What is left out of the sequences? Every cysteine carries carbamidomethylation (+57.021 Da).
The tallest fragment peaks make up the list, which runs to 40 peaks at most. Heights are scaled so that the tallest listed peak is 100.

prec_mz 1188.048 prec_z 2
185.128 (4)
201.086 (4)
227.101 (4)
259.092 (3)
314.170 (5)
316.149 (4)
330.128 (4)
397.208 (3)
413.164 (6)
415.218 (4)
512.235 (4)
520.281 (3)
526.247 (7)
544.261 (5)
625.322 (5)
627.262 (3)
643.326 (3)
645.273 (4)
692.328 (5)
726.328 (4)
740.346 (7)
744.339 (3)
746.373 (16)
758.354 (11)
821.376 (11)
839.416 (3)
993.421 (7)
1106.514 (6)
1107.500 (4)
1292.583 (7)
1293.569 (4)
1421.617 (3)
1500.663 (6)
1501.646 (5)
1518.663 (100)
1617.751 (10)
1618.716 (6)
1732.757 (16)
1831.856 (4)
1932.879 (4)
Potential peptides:
* IAEETVDVPEGELGDEGGGTSASR 0.99
Mods: none | Calculated monoisotopic mass: 2374.0772 Da | Backbone bonds with an ion: 13 of 23 | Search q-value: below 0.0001 | Taxon: Ruegeria pomeroyi | Stretches of unproven order: I1-A2, G11-E12, G14-D15, G17-R24
Peaks accounted for: 1518.663 = y16, 1732.757 = y18, 821.376 = y9, 758.354 = b7, 1617.751 = y17, 526.247 = b5-H2O, 993.421 = y11, 1292.583 = y14, 740.346 = b7-H2O, 413.164 = internal PEGE, 1500.663 = y16-H2O, 1106.514 = y12, 314.170 = b3, 544.261 = b5, 625.322 = b6-H2O, 692.328 = y8, 1501.646 = y16-NH3, 201.086 = internal AE, 415.218 = internal TVDV, 316.149 = internal TVD, 1831.856 = y19, 330.128 = internal AEE, 185.128 = b2, 1932.879 = y20, 227.101 = internal PE, 839.416 = b8-H2O, 259.092 = internal EE, 643.326 = b6, 1421.617 = y15

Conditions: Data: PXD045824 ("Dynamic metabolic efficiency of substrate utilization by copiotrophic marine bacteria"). Organisms in this study: Alteromonas macleodii and Ruegeria pomeroyi DSS-3. Recorded for this sample: strain: DSS-3; material: cells; medium: acetate. Cleavage enzyme: trypsin. For these measurements the instrument was Orbitrap Fusion.